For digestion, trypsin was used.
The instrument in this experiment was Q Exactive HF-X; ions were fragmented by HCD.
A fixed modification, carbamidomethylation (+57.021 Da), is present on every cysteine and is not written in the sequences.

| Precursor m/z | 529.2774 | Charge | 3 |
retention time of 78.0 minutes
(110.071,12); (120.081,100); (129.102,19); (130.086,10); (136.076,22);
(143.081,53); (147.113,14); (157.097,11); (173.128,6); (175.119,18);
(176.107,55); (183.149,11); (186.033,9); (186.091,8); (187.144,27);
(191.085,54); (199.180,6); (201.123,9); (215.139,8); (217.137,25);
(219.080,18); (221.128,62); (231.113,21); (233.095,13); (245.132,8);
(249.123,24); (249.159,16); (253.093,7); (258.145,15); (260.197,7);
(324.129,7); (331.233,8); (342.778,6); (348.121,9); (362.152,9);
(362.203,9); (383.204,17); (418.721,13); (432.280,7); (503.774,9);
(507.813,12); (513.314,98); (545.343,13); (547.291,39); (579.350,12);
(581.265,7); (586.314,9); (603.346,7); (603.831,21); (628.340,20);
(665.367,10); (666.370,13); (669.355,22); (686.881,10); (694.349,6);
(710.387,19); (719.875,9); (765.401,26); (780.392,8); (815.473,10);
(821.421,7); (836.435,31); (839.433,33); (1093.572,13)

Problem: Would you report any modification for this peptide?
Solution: No, nothing to report.

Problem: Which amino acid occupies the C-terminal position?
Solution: That is arginine (R).

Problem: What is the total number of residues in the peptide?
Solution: Its length is 14 residues.

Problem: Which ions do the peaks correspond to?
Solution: [(110.071, "imm. H"), (120.081, "imm. F"), (173.128, "int. LS-CO"), (175.119, "y1"), (201.123, "int. LS"), (217.137, "int. ML-CO"), (221.128, "a2"), (231.113, "b2-H2O"), (233.095, "int. TM"), (245.132, "int. ML"), (249.123, "b2"), (253.093, "int. HD"), (258.145, "int. LSG"), (324.129, "int. AHD"), (362.152, "b3-H2O"), (383.204, "y6^2"), (418.721, "y7^2"), (503.774, "y9^2"), (513.314, "y4"), (547.291, "y10^2"), (603.831, "y11^2"), (628.340, "y5"), (669.355, "y12^2"), (719.875, "y13^2"), (765.401, "y6"), (821.421, "b8"), (836.435, "y7"), (1093.572, "y10")]

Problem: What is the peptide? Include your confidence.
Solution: FTMLSGIAHDPIQR
Assignment confidence: high
Another precursor seems to contribute: SMEMFTALK (2+, m/z 529.26): y1 147.113, b2 219.080, y2 260.197, y3 331.233, b3 348.121, y4 432.280, y5 579.350, y6 710.387, y7 839.433